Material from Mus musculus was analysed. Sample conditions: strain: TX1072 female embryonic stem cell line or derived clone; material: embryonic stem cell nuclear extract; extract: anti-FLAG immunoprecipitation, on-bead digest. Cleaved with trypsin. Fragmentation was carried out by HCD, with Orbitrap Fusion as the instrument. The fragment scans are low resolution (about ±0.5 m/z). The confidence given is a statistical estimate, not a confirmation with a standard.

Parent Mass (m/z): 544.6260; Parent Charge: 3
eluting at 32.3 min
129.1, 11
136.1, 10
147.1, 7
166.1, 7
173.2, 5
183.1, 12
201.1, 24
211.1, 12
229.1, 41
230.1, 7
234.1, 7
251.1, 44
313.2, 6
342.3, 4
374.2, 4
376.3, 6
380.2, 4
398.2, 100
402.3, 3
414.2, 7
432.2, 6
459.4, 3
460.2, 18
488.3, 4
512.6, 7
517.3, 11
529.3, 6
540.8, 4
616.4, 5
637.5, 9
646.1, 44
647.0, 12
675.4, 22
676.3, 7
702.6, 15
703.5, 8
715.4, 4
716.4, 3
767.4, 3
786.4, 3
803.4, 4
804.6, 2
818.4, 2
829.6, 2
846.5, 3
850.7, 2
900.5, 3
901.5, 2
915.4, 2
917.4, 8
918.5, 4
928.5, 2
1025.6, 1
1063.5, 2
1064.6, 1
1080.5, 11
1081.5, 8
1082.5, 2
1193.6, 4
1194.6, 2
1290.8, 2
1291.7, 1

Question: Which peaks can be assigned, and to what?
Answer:
147.1,y1 +K
917.4,y8
459.4,y8++
1193.6,y10 +EF
1290.8,y11 +P
646.1,y11++
702.6,y12++ +L
229.1,b2 +MP
342.3,b3 +L
715.4,b6 +PEF
529.3,b9++ +TIK
129.1,y1-H2O
900.5,y8-NH3
211.1,b2-H2O
201.1,a2
136.1,Imm-Y
901.5,y8-NH3 M+1
918.5,y8 M+1
1291.7,y11 M+1

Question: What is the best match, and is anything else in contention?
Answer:
1. MPLPEFTIKHYAGK - 0.98

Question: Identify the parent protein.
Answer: Unconventional myosin-XV (Myo15a, Q9QZZ4), residues 1678 to 1691.